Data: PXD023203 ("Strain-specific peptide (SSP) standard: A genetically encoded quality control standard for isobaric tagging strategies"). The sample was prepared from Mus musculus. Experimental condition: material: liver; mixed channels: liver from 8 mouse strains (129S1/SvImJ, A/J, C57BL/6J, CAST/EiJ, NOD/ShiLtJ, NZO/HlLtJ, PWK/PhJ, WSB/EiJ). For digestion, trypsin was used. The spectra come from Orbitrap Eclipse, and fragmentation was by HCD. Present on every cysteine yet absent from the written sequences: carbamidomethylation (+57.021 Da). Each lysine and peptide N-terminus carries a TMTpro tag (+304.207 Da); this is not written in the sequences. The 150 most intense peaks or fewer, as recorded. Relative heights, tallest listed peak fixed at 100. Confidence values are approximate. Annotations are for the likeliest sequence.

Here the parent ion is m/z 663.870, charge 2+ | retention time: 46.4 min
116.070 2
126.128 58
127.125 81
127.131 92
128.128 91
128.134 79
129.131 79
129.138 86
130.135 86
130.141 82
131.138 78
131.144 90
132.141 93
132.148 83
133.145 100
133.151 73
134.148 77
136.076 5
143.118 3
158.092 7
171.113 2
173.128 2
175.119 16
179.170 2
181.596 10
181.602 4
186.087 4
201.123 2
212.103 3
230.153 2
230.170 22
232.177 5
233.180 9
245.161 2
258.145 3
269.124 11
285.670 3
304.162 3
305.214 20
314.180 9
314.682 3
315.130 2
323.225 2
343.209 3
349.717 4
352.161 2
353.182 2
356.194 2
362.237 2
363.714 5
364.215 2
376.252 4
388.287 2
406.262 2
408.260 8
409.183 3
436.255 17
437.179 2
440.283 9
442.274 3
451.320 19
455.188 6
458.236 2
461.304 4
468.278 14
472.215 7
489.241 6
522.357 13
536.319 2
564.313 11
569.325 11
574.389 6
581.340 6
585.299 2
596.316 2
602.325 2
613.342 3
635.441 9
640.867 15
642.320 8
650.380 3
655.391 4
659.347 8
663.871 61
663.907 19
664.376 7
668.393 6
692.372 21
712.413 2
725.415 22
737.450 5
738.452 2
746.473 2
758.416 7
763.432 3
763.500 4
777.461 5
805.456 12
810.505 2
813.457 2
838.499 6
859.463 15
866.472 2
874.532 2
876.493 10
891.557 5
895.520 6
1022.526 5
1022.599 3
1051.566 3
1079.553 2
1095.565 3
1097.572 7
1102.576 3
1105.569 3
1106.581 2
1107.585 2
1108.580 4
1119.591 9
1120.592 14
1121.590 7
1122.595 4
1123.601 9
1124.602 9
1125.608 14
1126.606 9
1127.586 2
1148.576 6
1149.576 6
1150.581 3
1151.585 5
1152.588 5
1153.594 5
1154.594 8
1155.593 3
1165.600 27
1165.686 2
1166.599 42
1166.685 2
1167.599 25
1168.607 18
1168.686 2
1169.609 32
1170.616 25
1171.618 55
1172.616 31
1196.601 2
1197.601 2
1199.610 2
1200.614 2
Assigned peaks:
* 175.119 = y1 +R
* 304.162 = y2 +T[Formyl]
* 489.241 = y4 +GQ
* 602.325 = y5 +L
* 659.347 = y6 +G
* 758.416 = y7 +V
* 859.463 = y8 +T
* 468.278 = b1 +Y
* 569.325 = b2 +T
* 668.393 = b3 +V
* 725.415 = b4 +G
* 838.499 = b5 +L
* 895.520 = b6 +G
* 158.092 = y1-NH3
* 472.215 = y4-NH3
* 585.299 = y5-NH3
* 642.320 = y6-NH3
* 650.380 = b3-H2O
* 440.283 = a1
* 810.505 = a5
* 663.871 = parent²⁺
* 258.145 = internal TVG
* 315.130 = internal GQT[Formyl]
* 356.194 = internal GLGQ
* 136.076 = Y immonium
* 305.214 = tag ion
* 126.128 = reporter
* 127.125 = reporter
* 127.131 = reporter
* 128.128 = reporter
* 128.134 = reporter
* 129.131 = reporter
* 129.138 = reporter
* 130.135 = reporter
* 130.141 = reporter
* 131.138 = reporter
* 131.144 = reporter
* 132.141 = reporter
* 132.148 = reporter
* 133.145 = reporter
* 133.151 = reporter
* 134.148 = reporter
* 664.376 = parent²⁺+i
Leading candidate: YTVGLGQT[Formyl]R (fairly confident)
PTMs: formylation on T8
Chemical formula: C52[13C]7H96N14[15N]2O18
Share of listed intensity explained: 67%
Species: Mus musculus
Neutral mass: 1325.725 Da
Order not shown by the fragments: none